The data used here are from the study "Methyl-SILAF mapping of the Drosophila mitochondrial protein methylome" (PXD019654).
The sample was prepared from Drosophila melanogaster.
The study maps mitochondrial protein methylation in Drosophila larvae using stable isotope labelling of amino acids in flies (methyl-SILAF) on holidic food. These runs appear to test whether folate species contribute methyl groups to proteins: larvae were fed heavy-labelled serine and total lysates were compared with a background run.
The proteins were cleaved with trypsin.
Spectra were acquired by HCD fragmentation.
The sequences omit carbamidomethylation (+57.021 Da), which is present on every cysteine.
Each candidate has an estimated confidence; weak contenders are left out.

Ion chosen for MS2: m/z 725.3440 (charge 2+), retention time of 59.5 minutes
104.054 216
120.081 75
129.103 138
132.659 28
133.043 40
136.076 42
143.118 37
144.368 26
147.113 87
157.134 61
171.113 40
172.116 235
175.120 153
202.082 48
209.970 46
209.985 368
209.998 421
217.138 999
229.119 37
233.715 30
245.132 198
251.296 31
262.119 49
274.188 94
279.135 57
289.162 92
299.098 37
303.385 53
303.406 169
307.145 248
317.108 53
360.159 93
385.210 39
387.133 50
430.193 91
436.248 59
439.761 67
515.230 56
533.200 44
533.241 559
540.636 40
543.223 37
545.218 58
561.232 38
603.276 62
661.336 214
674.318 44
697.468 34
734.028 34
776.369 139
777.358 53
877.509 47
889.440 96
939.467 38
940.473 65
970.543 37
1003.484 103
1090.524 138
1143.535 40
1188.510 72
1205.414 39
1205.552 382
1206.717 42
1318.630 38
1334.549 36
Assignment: MIDSNLDKPECK [firm]
Mods: only the fixed ones; Intensity explained: 61%; Bond coverage: 10 of 11; Protein: Adenylate kinase 2 (Ak2, Q9U915); Protein's organism: Drosophila melanogaster; Observed mass: 1448.673 Da
Fragment ions: imm M (104.054); y1-H2O (129.103); imm C(cam) (133.043); y1 (147.113); int SN (202.082); a2 (217.138); int ID (229.119); b2 (245.132); int DSN-H2O (299.098); y2 (307.145); int DSN (317.108); b3 (360.159); int PEC (387.133); int IDSN (430.193); y4-H2O (515.230); y4 (533.241); b5-H2O (543.223); b5 (561.232); y10 2+ (603.276); y5 (661.336); b6 (674.318); y6 (776.369); y7 (889.440); y8 (1003.484); y9 (1090.524); b10 (1143.535); y10-NH3 (1188.510); y10 (1205.552); y11 (1318.630)